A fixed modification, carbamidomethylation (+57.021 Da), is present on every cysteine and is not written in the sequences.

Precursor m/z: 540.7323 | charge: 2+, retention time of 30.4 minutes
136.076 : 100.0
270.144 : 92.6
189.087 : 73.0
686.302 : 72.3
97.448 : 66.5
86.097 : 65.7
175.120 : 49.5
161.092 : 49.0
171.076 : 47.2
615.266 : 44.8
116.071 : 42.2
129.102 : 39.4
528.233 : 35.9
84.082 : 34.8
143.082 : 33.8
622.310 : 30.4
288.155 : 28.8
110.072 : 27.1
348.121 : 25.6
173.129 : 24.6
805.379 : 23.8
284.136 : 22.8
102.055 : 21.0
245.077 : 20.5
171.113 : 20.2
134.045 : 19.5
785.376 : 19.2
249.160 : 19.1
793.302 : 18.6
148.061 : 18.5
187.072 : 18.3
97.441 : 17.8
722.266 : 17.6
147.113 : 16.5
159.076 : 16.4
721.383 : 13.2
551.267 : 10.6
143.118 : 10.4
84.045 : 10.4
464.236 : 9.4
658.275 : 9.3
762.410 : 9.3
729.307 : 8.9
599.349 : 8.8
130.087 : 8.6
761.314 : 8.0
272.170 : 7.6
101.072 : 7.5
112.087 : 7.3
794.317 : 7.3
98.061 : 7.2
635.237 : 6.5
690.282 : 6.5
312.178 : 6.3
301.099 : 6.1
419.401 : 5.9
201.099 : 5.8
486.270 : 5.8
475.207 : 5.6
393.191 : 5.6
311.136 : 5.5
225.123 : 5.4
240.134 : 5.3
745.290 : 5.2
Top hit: STVASCM[Dioxidation]HR
Conf.: strong, 90%
Chemical formula: C40H69N15O16S2; Calculated mass: 1079.4488 Da; Error: +1.1 ppm; Taxon: Mus musculus; Observed mass: 1079.450 Da; Stretches of unproven order: S1-T2
Annotated peaks: 175.120 -> y1, 312.178 -> y2, 475.207 -> y3, 635.237 -> y4, 722.266 -> y5, 793.302 -> y6, 189.087 -> b2, 288.155 -> b3, 171.076 -> b2-H2O, 270.144 -> b3-H2O, 161.092 -> a2, 110.072 -> H immonium, 112.087 -> R-NH3 immonium

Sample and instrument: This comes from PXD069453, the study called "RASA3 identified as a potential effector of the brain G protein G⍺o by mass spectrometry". Organism of origin: Mus musculus. The digestion used trypsin. Which instrument and fragmentation? Q Exactive Plus and HCD.